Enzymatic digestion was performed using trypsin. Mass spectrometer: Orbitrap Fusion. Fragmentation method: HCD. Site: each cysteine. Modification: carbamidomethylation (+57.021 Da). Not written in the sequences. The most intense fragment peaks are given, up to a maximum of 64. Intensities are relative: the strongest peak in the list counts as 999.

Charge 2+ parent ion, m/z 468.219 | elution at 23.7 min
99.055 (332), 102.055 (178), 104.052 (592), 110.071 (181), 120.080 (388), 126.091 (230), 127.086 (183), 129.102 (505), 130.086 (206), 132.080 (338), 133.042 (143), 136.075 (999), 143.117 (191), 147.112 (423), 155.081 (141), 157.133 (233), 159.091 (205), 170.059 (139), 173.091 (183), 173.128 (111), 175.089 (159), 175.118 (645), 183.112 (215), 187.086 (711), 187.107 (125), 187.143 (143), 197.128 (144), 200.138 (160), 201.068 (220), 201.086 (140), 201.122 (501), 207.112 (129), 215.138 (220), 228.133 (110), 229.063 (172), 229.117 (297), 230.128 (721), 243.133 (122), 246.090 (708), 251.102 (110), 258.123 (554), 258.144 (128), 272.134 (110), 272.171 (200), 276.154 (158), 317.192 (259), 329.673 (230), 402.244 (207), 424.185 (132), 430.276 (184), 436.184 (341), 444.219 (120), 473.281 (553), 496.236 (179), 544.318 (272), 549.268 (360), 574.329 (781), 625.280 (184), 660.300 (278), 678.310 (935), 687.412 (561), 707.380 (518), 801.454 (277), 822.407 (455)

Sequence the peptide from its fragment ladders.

Precursor m/z = 468.219, charge = 2+, neutral mass = 934.423 Da.

y ladder (C-terminus first), start = water + proton (19.018):
y1 147.112: +128.094 = K
y2 276.154: +129.042 = E
y3 436.184: +160.030 = C(+57.02)
y4 549.268: +113.084 = L/I
y5 678.310: +129.042 = E
Whole peptide (MH+) minus the last y ion: 257.12 = perhaps A + W, or E + K, or E + Q (order unknown)

These singly charged ions give only part of the sequence: <257.12>ELCEK. Mass does not tell L from I, so L stands for either.

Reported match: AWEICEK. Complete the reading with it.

- AW: calculated 257.116, observed 257.12
Total: 934.422 Da calculated, 934.423 Da from the precursor.

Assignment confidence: 98%
Ions assigned: {"y(5)": 678.310, "a(2)": 230.128, "b(2)": 258.123, "y(1)-H2O": 129.102, "y(1)": 147.112, "y(4)": 549.268, "y(3)": 436.184, "y(5)-H2O": 660.300, "y(1)-NH3": 130.086, "imm(W)": 159.091, "imm(E)": 102.055, "y(2)": 276.154, "imm(C(cam))": 133.042, "y(6)-NH3 2+": 424.185, "y(2)-H2O": 258.144}